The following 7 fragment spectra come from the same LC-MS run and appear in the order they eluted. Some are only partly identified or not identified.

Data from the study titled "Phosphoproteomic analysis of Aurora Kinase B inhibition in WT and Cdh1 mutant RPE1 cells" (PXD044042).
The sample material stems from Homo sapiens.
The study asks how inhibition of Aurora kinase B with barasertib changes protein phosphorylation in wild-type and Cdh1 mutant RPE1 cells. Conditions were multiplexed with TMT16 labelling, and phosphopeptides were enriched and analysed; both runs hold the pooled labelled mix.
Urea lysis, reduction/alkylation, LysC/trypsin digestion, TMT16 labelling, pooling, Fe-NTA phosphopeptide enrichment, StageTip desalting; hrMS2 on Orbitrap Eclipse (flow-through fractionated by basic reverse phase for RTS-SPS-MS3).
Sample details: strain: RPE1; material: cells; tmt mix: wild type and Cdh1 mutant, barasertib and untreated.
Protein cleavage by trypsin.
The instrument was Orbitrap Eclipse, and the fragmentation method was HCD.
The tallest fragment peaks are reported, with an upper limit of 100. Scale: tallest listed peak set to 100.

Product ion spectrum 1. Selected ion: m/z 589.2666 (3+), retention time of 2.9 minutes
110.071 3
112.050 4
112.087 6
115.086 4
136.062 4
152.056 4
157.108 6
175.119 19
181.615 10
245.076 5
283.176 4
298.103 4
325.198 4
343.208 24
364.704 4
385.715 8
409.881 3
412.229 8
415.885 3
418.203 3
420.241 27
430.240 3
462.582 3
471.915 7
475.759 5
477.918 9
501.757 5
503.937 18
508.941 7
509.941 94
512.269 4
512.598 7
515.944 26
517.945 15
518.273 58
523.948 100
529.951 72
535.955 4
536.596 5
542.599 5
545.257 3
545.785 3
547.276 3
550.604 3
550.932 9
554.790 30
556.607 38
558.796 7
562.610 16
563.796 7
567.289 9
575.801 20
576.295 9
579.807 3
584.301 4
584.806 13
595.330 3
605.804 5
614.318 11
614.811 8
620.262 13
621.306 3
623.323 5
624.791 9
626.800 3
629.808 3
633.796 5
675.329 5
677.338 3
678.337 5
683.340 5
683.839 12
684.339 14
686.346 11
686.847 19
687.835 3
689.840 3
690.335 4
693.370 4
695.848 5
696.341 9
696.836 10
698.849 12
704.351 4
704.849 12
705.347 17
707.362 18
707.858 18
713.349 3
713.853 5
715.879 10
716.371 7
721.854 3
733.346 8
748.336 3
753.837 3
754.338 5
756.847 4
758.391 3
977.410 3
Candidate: (tmtpro)-DGHRYS(ph)RS(ph)PAR (prob. 0.80); alternatively (tmtpro)-DGHRY(ph)SRS(ph)PAR (prob. 0.10)
The peaks do not settle the modification site.
Fragment assignments (top candidate):
* 110.071 = imm(H)
* 112.087 = imm(R-NH3)
* 157.108 = y1-H2O
* 175.119 = y1
* 325.198 = y3-H2O
* 343.208 = y3
* 385.715 = b4++
* 412.229 = y4-H3PO4
* 420.241 = b1
* 501.757 = b6-H3PO4++
* 556.607 = prec-H3PO4+++
* 579.807 = b7-H3PO4++
* 614.318 = b3
* 624.791 = y10-H3PO4++

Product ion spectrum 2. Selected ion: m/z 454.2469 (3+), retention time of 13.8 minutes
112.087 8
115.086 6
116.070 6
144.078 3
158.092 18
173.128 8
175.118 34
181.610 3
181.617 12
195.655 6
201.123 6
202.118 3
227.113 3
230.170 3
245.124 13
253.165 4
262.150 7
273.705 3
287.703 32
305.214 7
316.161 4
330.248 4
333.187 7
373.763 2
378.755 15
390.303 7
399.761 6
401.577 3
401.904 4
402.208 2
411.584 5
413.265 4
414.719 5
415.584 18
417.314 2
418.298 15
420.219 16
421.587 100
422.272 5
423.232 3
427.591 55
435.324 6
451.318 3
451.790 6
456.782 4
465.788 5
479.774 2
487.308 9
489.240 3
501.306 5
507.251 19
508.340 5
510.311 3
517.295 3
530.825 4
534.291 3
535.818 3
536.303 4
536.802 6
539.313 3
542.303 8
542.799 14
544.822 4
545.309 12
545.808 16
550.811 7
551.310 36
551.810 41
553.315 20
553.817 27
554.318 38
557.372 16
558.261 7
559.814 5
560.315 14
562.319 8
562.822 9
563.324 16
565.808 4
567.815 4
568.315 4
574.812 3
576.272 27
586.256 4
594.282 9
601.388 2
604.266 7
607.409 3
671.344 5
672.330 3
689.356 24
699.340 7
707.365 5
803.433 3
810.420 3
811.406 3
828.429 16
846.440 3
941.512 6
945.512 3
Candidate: (tmtpro)-IRLS(ph)SSASR (prob. 0.99)
Fragment assignments:
* 112.087 = imm(R-NH3)
* 158.092 = y1-NH3
* 175.118 = y1
* 245.124 = y2-NH3
* 262.150 = y2
* 287.703 = b2++
* 305.214 = intact tag
* 316.161 = y3-NH3
* 333.187 = y3
* 378.755 = b4-H3PO4++
* 390.303 = a1
* 402.208 = y4-H2O
* 418.298 = b1
* 420.219 = y4
* 421.587 = prec-H3PO4+++
* 422.272 = b5-H3PO4++
* 423.232 = y8-H3PO4++
* 465.788 = b6-H3PO4++
* 489.240 = y5-H2O
* 501.306 = b7-H3PO4++
* 507.251 = y5
* 544.822 = b8-H3PO4++
* 557.372 = b2-NH3
* 576.272 = y6-H3PO4
* 689.356 = y7-H3PO4
* 941.512 = b5

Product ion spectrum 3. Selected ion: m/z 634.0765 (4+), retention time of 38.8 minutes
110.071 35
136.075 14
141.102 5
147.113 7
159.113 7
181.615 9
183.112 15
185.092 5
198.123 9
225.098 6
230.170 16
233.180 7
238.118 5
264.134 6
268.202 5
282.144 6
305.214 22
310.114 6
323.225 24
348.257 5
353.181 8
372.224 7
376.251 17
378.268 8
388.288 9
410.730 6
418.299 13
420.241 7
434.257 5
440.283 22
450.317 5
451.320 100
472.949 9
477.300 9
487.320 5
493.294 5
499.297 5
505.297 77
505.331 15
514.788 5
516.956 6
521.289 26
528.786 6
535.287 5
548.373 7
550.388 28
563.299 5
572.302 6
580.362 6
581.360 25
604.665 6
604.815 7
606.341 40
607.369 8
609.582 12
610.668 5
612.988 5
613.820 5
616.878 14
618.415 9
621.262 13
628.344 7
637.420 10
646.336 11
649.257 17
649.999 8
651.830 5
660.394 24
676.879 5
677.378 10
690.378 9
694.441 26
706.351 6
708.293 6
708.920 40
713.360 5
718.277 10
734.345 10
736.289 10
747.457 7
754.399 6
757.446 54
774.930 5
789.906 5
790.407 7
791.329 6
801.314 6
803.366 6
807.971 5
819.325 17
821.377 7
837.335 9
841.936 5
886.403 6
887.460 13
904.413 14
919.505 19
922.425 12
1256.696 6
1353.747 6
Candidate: (tmtpro)-LSLEGDHST(ph)PPSAYGSVK(tmtpro) (prob. 0.80); alternatively (tmtpro)-LSLEGDHS(ph)TPPSAYGSVK(tmtpro) (prob. 0.15)
The peaks do not settle the modification site.
Fragment assignments (top candidate):
* 110.071 = imm(H)
* 136.075 = imm(Y)
* 264.134 = internal-PPS-H2O
* 282.144 = internal-PPS
* 305.214 = intact tag
* 310.114 = internal-GDH
* 353.181 = internal-PPSA
* 418.299 = b1
* 451.320 = y1
* 487.320 = b2-H2O
* 505.331 = b2
* 528.786 = b7++
* 550.388 = y2
* 563.299 = b8-H2O++
* 572.302 = b8++
* 609.582 = prec-H3PO4++++
* 613.820 = b9-H3PO4++
* 618.415 = b3
* 637.420 = y3
* 690.378 = y11-H3PO4++
* 694.441 = y4
* 747.457 = b4
* 789.906 = b13-H3PO4++
* 790.407 = b13-H3PO4++ iso1
* 919.505 = b6

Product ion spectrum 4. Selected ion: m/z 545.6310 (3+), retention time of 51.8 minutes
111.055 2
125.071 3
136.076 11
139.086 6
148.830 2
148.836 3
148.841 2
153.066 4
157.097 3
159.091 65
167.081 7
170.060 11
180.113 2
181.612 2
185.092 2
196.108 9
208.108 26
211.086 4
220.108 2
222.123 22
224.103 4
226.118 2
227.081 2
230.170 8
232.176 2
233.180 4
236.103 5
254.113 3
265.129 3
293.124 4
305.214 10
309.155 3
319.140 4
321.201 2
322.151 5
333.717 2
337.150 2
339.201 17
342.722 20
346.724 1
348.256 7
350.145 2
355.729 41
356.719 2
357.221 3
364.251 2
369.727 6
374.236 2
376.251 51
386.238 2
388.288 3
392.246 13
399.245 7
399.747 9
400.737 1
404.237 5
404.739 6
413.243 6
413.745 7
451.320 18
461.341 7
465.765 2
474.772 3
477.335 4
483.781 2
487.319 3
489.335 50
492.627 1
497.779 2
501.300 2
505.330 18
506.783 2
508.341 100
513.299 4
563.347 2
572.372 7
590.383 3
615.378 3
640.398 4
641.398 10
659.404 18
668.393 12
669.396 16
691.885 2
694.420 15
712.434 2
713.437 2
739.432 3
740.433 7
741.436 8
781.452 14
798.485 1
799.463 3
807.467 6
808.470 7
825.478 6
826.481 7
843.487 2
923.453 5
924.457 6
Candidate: (tmtpro)-ALTS(ph)PSWGK(tmtpro) (prob. 0.98)
Fragment assignments:
* 157.097 = internal-PS-CO
* 159.091 = imm(W)
* 167.081 = internal-PS-H2O
* 185.092 = internal-PS
* 305.214 = intact tag
* 339.201 = y3-NH3++
* 348.256 = a1
* 376.251 = b1
* 451.320 = y1
* 461.341 = a2
* 489.335 = b2
* 508.341 = y2
* 572.372 = b3-H2O
* 590.383 = b3
* 659.404 = b4-H3PO4
* 694.420 = y3
* 781.452 = y4
* 843.487 = b6-H3PO4
* 923.453 = b6-H2O

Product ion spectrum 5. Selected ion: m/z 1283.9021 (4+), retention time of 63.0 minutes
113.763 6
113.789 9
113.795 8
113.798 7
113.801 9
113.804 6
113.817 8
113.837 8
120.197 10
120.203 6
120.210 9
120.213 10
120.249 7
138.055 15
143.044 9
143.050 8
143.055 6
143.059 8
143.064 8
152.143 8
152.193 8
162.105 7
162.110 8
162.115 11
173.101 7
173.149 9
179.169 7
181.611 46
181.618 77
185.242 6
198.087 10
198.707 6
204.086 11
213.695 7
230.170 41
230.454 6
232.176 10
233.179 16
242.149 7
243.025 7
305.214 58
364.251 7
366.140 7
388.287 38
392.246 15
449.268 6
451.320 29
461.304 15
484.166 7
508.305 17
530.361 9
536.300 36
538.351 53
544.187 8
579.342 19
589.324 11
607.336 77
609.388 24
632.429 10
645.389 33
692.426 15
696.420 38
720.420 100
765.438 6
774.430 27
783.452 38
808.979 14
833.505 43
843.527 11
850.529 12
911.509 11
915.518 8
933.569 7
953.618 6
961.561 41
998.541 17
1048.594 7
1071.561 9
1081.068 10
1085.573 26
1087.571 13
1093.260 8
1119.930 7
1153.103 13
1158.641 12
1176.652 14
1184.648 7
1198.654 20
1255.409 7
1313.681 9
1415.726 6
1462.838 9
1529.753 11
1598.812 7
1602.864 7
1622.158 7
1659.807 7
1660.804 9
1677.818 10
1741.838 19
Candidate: (tmtpro)-SGSALLQSQSS(ph)TEDPK(tmtpro)DEPAELK(tmtpro)PDSEDLSSQSSASK(tmtpro) (prob. 0.55); alternatively (tmtpro)-SGSALLQSQSST(ph)EDPK(tmtpro)DEPAELK(tmtpro)PDSEDLSSQSSASK(tmtpro) (prob. 0.25); alternatively (tmtpro)-SGSALLQSQS(ph)STEDPK(tmtpro)DEPAELK(tmtpro)PDSEDLSSQSSASK(tmtpro) (prob. 0.20)
The peaks do not settle the modification site.
Fragment assignments (top candidate):
* 242.149 = internal-LQ
* 305.214 = intact tag
* 364.251 = a1
* 392.246 = b1
* 449.268 = b2
* 451.320 = y1
* 508.305 = a3
* 530.361 = internal-PK(tmtpro)
* 536.300 = b3
* 538.351 = y2
* 544.187 = internal-PDSED
* 579.342 = a4
* 589.324 = b4-H2O
* 607.336 = b4
* 609.388 = y3
* 645.389 = internal-DPK(tmtpro)
* 692.426 = a5
* 696.420 = y4
* 720.420 = b5
* 765.438 = y5-H2O
* 774.430 = internal-EDPK(tmtpro)
* 783.452 = y5
* 833.505 = b6
* 843.527 = internal-PAELK(tmtpro)
* 911.509 = y6
* 933.569 = a7
* 961.561 = b7
* 998.541 = y7
* 1048.594 = b8
* 1085.573 = y8
* 1087.571 = y15++
* 1119.930 = y23+++
* 1158.641 = b9-H2O
* 1176.652 = b9
* 1198.654 = y9
* 1313.681 = y10
* 1529.753 = y12
* 1677.818 = b14-H3PO4
* 1741.838 = y14

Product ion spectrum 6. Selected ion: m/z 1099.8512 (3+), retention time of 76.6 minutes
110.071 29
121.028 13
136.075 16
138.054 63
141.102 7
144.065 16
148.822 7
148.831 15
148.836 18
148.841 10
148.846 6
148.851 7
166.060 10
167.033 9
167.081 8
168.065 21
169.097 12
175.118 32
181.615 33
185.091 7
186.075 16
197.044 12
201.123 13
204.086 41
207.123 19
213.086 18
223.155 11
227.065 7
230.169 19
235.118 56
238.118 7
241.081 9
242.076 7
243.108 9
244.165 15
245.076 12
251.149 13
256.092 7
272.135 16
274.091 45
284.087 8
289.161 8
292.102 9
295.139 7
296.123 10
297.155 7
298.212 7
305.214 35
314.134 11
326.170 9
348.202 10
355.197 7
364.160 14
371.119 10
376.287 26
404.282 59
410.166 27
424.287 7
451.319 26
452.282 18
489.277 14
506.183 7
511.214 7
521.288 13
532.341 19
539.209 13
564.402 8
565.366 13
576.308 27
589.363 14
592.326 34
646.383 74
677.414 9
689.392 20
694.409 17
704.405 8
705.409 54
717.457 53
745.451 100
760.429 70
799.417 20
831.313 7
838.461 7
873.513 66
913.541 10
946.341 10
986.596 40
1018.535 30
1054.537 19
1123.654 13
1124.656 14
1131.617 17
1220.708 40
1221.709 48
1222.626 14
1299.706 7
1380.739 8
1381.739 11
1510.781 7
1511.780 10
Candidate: (tmtpro)-VQGGVPAGS(ph)DEYEDEC(cam)PHLIALSSLNR (prob. 0.95); alternatively (tmtpro)-VQGGVPAGSDEY(ph)EDEC(cam)PHLIALSSLNR (prob. 0.05)
The peaks do not settle the modification site.
Fragment assignments (top candidate):
* 110.071 = imm(H)
* 136.075 = imm(Y)
* 175.118 = y1
* 243.108 = internal-QGG
* 272.135 = y2-NH3
* 289.161 = y2
* 298.212 = internal-LIA
* 305.214 = intact tag
* 348.202 = internal-PHL
* 376.287 = a1
* 404.282 = b1
* 489.277 = y4
* 532.341 = b2
* 576.308 = y5
* 589.363 = b3
* 646.383 = b4
* 689.392 = y6
* 717.457 = a5
* 745.451 = b5
* 760.429 = y7
* 873.513 = y8
* 913.541 = b7
* 986.596 = y9
* 1123.654 = y10
* 1124.656 = y10 iso1
* 1220.708 = y11
* 1221.709 = y11 iso1
* 1380.739 = y12
* 1381.739 = y12 iso1

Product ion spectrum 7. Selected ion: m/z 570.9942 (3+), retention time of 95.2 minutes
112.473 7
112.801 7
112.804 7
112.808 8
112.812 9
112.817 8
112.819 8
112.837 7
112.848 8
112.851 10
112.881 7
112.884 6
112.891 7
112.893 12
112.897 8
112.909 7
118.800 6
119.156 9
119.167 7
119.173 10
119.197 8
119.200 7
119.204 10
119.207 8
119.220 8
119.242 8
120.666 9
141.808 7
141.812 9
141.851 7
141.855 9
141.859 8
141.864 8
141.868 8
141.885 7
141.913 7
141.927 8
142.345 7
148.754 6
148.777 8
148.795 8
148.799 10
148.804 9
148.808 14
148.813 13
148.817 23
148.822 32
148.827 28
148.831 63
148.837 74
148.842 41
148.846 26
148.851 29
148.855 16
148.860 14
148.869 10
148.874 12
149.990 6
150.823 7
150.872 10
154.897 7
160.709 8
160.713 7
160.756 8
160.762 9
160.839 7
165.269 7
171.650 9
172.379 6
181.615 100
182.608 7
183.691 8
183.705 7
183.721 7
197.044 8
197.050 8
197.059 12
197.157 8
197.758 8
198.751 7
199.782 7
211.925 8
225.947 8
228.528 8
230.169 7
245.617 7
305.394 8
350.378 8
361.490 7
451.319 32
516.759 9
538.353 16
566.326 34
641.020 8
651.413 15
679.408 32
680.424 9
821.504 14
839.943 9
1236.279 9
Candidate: (tmtpro)-FNLIS(ph)LTSK(tmtpro) (prob. 0.60); alternatively (tmtpro)-FNLISLT(ph)SK(tmtpro) (prob. 0.30)
The peaks do not settle the modification site.
Fragment assignments (top candidate):
* 451.319 = y1
* 538.353 = y2
* 566.326 = b2
* 651.413 = a3
* 679.408 = b3
* 821.504 = y5-H3PO4